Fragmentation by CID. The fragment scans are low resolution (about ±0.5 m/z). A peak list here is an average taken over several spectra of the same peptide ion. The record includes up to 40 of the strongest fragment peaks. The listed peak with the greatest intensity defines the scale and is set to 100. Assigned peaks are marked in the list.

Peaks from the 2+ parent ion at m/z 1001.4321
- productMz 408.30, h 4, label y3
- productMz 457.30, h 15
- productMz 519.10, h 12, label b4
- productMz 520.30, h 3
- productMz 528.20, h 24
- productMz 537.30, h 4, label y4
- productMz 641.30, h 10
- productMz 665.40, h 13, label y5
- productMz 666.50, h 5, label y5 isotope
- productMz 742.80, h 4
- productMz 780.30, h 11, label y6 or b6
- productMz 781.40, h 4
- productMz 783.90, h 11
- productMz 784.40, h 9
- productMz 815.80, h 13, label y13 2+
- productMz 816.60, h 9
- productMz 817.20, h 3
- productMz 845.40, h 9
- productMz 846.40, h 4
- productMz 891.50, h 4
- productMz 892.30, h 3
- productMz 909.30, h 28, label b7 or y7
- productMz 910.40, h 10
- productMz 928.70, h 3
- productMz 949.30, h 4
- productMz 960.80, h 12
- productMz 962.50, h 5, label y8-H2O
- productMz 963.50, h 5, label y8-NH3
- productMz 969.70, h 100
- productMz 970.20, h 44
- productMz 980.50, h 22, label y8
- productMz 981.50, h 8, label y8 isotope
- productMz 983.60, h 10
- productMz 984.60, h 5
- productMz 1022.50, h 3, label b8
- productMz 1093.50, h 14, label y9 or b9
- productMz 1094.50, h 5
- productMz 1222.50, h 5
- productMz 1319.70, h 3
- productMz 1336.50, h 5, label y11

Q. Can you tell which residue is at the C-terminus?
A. Lysine, symbol K.

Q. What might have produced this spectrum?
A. C[Pyro-carbamidomethyl]LDM[Oxidation]FNEIAEDKENFK (confidence 0.99)

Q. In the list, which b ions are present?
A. b4 and b8.

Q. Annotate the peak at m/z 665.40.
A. The ion at m/z 665.40 is y5, corresponding to the last 5 residues (KENFK), charge 1+.